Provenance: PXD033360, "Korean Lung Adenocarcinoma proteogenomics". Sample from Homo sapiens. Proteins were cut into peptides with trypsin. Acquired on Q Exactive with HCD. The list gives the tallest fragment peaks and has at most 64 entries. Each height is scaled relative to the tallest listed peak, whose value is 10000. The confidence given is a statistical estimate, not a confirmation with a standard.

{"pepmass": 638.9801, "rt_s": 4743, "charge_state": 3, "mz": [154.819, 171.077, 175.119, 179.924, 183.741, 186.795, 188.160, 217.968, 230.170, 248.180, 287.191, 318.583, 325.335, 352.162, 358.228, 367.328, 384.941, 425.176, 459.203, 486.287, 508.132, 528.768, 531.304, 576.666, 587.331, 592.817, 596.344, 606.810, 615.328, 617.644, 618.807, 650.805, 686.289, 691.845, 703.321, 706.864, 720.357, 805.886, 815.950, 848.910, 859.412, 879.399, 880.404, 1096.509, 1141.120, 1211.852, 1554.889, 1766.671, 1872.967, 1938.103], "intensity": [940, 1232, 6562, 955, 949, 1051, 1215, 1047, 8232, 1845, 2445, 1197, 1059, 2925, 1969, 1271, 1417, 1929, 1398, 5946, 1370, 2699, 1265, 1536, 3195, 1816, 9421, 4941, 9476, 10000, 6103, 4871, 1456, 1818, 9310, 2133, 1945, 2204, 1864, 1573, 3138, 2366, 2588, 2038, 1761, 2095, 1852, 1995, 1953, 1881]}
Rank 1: (+229.16)-GAAGEP(+15.99)GRDGVP(+15.99)GGP(+15.99)GMR
Assignment confidence: 55%
Could also be: (+229.16)-GAAGEP(+15.99)GRDGVP(+15.99)GGPGM(+15.99)R (confidence 20%)
Positional isomers that this scan does not fully resolve.
Observed mass: 1913.918 Da
Assigned peaks for the first candidate: 615.328 -> b5 | 703.321 -> y7 | 230.170 -> tag ion | 175.119 -> y1 | 486.287 -> b4 | 606.810 -> b11 2+ | 650.805 -> y13 2+ | 587.331 -> a5 | 859.412 -> y9 | 352.162 -> y7 2+ | 528.768 -> b9 2+ | 287.191 -> b1 | 1096.509 -> b10-NH3 | 358.228 -> b2 | 720.357 -> b14 2+ | 691.845 -> b13 2+ | 686.289 -> y7-NH3 | 459.203 -> y4-NH3 | 171.077 -> P(+15.99)G internal